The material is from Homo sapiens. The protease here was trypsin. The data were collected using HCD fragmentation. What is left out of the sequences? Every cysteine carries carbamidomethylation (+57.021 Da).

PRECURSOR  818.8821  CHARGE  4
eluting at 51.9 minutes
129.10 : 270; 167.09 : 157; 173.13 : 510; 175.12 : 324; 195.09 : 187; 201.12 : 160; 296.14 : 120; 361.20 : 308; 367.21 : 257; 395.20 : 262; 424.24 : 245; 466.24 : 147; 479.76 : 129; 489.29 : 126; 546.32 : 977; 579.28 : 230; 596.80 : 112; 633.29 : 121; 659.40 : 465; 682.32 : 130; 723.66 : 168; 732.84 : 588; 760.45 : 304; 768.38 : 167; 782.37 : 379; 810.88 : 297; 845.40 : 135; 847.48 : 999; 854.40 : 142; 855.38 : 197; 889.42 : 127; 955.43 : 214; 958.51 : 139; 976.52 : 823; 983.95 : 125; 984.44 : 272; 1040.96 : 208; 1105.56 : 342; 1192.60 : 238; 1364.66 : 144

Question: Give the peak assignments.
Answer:
y(1): 175.12
y(2): 361.20
y(3): 489.29
y(4): 546.32
y(5): 659.40
y(6): 760.45
y(7): 847.48
y(7)^2: 424.24
y(8): 976.52
y(9): 1105.56
y(10): 1192.60
y(10)^2: 596.80
y(16)^2: 855.38
y(23)^3: 845.40
b(2): 201.12
b(4): 395.20
b(5): 466.24
b(10)^2: 579.28
b(13)^2: 732.84
b(14)^2: 782.37
b(15)^2: 810.88
b(16)^2: 854.40
b(18)^2: 955.43
b(19)^2: 983.95
b(20)^2: 1040.96
y(8)-H2O: 958.51
y(8)-H2O^2: 479.76
a(2): 173.13
a(4): 367.21
internal-GH-CO: 167.09
internal-GH: 195.09
b(19)^2 isotope: 984.44

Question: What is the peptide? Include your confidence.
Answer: SLGHACIRFDYSGVGSSDGNSEESTLGKWR
Reliability: 99%

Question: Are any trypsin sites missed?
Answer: 2, after R8 and K28.

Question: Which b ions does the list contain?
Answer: b2, b4, b5, b10, b13, b14, b15, b16, b18, b19 and b20.

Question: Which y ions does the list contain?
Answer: y1, y2, y3, y4, y5, y6, y7, y8, y9, y10, y16 and y23.